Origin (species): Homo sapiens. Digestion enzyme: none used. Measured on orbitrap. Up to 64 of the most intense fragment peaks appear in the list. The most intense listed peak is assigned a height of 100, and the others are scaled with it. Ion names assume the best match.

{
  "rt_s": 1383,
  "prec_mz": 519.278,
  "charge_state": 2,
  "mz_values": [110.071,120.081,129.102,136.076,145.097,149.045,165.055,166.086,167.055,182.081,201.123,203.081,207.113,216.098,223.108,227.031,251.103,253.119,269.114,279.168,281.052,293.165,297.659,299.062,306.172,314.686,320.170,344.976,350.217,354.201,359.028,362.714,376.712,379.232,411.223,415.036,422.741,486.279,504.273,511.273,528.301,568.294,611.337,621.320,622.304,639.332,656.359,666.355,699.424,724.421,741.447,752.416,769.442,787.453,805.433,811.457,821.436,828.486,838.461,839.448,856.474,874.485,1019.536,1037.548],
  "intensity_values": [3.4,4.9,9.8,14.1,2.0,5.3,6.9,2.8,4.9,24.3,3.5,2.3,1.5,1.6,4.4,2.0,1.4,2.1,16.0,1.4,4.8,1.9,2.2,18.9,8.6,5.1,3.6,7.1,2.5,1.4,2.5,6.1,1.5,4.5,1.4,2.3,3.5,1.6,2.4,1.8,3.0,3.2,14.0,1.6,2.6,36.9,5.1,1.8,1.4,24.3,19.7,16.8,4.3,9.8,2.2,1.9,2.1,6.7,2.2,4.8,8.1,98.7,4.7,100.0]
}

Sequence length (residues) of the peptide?
Residue count: 9.

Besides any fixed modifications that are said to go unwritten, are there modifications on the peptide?
Negative.

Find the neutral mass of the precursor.
1036.541 Da, calculated as (m/z − 1.00728) × 2.

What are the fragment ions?
1037.548 [precursor]; 639.332 [b6-NH3]; 182.081 [y1]; 741.447 [a7]; 752.416 [b7-NH3]; 269.114 [y2]; 136.076 [imm. Y]; 856.474 [b8]; 828.486 [a8]; 656.359 [b6]; 839.448 [b8-NH3]; 769.442 [b7]; 320.170 [b6-NH3^2]; 568.294 [b5-NH3]; 528.301 [b4]; 805.433 [y7-NH3]; 838.461 [b8-H2O]; 293.165 [b5^2]; 511.273 [b4-NH3]; 666.355 [y6]; 216.098 [b2]; 376.712 [b7-NH3^2]; 251.103 [y2-H2O]

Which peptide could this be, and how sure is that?
1. SQRRGAISY, probability 99%

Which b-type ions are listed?
b2, b4, b5, b6, b7 and b8.

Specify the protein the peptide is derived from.
High affinity 3',5'-cyclic-AMP phosphodiesterase 7A (PDE7A, Q13946), residues 45 to 53.

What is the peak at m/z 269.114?
m/z 269.114 is y2: the last 2 residues (SY), charge 1+.

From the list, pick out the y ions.
y1, y2 and y6.